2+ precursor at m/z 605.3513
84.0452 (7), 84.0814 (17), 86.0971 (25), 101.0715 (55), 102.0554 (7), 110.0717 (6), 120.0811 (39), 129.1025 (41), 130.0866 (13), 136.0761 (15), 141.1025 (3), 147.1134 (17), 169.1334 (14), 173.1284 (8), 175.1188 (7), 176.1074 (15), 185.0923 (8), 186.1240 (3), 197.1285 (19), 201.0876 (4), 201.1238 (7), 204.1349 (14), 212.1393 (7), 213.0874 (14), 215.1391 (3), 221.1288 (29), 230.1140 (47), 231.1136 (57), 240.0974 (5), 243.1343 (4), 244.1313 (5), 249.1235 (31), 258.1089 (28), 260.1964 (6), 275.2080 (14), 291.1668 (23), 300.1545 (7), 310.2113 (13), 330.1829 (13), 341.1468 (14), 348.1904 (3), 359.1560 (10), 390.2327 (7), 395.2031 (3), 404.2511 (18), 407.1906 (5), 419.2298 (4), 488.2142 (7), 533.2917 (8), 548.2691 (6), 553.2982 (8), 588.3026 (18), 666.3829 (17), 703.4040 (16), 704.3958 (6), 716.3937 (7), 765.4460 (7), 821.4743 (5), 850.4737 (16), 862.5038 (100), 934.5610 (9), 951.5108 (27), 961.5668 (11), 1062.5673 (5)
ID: FTVPVLYDKK (highly likely, 90%)
Modifications: none | Molecular formula: C59H92N12O15 | Calculated monoisotopic mass: 1208.6805 Da | Precursor mass error: +6.2 ppm | Share of listed intensity explained: 57% | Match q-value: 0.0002 | Protein match: GST C-terminal domain-containing protein (BJF96_g2439, A0A2J8DIH4) | Residues: 136-145 | Species: Verticillium dahliae | Observed mass: 1208.688 Da | Order taken from the database: F1-T2
Peak identities:
y1 147.1134
y2 275.2080
y3 390.2327
y4 553.2982
y5 666.3829
y6 765.4460
y7 862.5038
y8 961.5668
b2 249.1235
b3 348.1904
y1-H2O 129.1025
y1-NH3 130.0866
b2-H2O 231.1136
b3-H2O 330.1829
a2 221.1288
int(VP-CO) 169.1334
int(TV-CO) 173.1284
int(VP) 197.1285
int(TV) 201.1238
int(DK) 244.1313
int(PVL) 310.2113
int(YDK) 407.1906
int(PVLYD) 588.3026
int(PVLYDK) 716.3937
Imm-K-NH3 84.0814
Imm-L/I 86.0971
Imm-F 120.0811
Imm-Y 136.0761

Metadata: Species: Verticillium dahliae JR2. Digestion was done with trypsin. Tandem mass spectra were obtained on Q Exactive HF. Fragments with a clear isotope pattern were recalculated as singly charged ions.